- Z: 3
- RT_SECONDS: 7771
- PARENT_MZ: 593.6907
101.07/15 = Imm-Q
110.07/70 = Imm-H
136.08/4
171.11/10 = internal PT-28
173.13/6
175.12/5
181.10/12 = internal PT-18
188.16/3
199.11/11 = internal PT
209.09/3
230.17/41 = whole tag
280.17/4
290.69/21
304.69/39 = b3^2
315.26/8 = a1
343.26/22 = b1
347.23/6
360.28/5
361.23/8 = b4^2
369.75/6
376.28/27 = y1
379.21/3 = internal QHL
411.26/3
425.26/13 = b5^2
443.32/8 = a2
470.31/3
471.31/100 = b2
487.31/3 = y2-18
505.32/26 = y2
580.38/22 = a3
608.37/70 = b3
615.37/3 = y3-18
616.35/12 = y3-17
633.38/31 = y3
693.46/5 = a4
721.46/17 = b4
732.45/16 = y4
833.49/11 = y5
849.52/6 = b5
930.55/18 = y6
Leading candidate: (tmt)-IQHLQPTVQEK(tmt) - secure, 99%
Modified residues: a TMT 6/10/11-plex tag on the N-terminus and a TMT 6/10/11-plex tag on K11
Elemental formula: C74[13C]8H137N19[15N]2O22
Theoretical neutral mass: 1778.0456 Da
Precursor error: +2.6 ppm
Share of listed intensity explained: 90%
Bond coverage: 10 of 10
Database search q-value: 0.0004
Protein's organism: Mus musculus
Precursor neutral mass: 1778.050 Da
Residues whose order the peaks leave open: none

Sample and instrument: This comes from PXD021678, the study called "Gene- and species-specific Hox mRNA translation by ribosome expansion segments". The sample analysed here came from Mus musculus. The study asks how a stem-loop in the 5' UTR of mouse Hoxa9 mRNA recruits ribosomes through rRNA expansion segment ES9S. RNA-protein complexes were pulled down with 4xS1m-aptamer fusion RNAs (Hoxa9 elements P3 and P4 in C3H/10T1/2 cell lysate; Hoxa9 IRES180 and an unrelated viral IRES in E11.5 embryo lysate) against an aptamer-only control, and quantified by TMT 6plex. Conditions of this sample: strain: C3H/10T1/2; material: cell lysate; extract: 4xS1m aptamer RNA pulldown, RNase A eluate. For digestion, trypsin was used. Spectra were recorded on LTQ Orbitrap Elite using HCD fragmentation.